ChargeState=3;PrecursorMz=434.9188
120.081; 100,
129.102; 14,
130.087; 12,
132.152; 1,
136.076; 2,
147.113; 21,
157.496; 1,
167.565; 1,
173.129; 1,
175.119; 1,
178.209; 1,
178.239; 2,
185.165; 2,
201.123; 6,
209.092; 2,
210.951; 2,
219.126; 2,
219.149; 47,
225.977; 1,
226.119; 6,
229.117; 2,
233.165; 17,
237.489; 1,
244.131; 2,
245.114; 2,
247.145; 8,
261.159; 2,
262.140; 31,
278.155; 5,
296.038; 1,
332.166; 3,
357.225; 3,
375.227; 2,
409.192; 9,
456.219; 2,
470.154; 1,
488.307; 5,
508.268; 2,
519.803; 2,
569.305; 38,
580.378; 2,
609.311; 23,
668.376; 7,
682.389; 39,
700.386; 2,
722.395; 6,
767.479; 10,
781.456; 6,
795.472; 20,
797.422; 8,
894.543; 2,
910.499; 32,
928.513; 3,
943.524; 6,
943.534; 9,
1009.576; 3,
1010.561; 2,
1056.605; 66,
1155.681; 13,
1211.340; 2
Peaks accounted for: 147.113 [y1], 262.140 [y2], 375.227 [y3], 488.307 [y4], 700.386 [y6], 943.524 [y8], 1056.605 [y9], 1155.681 [y10], 247.145 [b2], 928.513 [b8], 129.102 [y1-18], 130.087 [y1-17], 244.131 [y2-18], 245.114 [y2-17], 682.389 [y6-18], 519.803 [y9-18(2+)], 797.422 [b7-18], 219.149 [a2], 173.129 [LS-28 internal], 201.123 [LS internal], 229.117 [DL internal], 357.225 [LSR internal], 456.219 [SRPD internal], 120.081 [immonium F]
Suggested sequence: FVLSRPDLIDK
Confidence: high
Modifications: none
Precursor error: +0.2 ppm
Explained intensity: 64%
Cleavages seen: 8 of 10

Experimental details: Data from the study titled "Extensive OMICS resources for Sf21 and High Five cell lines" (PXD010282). The study's record names Spodoptera frugiperda and Trichoplusia ni. Sample details: strain: High Five; material: cells; extract: tryptic peptides, high pH reversed-phase prefractionated; method: MaxQuant Andromeda peak list, HCD FTMS. Protease used: trypsin. Fragment peaks have been charge-reduced to 1+ wherever their charge could be determined.